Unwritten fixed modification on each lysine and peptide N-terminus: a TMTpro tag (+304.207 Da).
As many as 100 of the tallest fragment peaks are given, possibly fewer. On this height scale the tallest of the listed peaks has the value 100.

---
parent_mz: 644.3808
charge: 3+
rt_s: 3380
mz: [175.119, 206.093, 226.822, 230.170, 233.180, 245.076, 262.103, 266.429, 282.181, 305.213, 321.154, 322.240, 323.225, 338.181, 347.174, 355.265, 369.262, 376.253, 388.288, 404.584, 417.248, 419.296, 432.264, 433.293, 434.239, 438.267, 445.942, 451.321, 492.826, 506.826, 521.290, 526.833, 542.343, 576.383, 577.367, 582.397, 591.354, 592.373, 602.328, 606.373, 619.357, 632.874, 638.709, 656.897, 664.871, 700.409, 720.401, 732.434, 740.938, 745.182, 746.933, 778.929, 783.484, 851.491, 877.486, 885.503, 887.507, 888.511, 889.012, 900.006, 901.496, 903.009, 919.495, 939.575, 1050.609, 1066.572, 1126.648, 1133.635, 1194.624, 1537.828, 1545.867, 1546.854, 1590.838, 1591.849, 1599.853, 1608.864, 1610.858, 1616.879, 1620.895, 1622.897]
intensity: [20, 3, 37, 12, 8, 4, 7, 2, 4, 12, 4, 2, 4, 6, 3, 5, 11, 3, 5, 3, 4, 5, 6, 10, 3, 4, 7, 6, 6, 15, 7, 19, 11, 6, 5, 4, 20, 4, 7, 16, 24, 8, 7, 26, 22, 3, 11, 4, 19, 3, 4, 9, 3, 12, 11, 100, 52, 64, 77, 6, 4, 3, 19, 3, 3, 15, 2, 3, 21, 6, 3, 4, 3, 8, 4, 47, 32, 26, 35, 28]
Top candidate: KQFAQTPALYR (secure, 99%)
Error: -4.1 ppm | Intensity explained: 26% | Backbone bonds with an ion: 9 of 10 | Neutral mass: 1930.121 Da | Residues the ladder does not order: P7-A8
Fragment matches:
- 175.12: y1
- 282.18: internal PAL
- 305.21: whole tag
- 321.15: y2-NH3
- 338.18: y2
- 347.17: internal QFA
- 369.26: b1²⁺
- 433.29: b2²⁺
- 434.24: y3-NH3
- 506.83: b3²⁺
- 542.34: b4²⁺
- 602.33: y5-NH3
- 606.37: b5²⁺
- 619.36: y5
- 638.71: p-NH3³⁺
- 656.90: b6²⁺
- 720.40: y6
- 732.43: b8-NH3²⁺
- 740.94: b8²⁺
- 901.50: y8-H2O
- 919.50: y8
- 1066.57: y9
- 1194.62: y10

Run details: Digested with trypsin. Mass spectrometer: Orbitrap Fusion Lumos.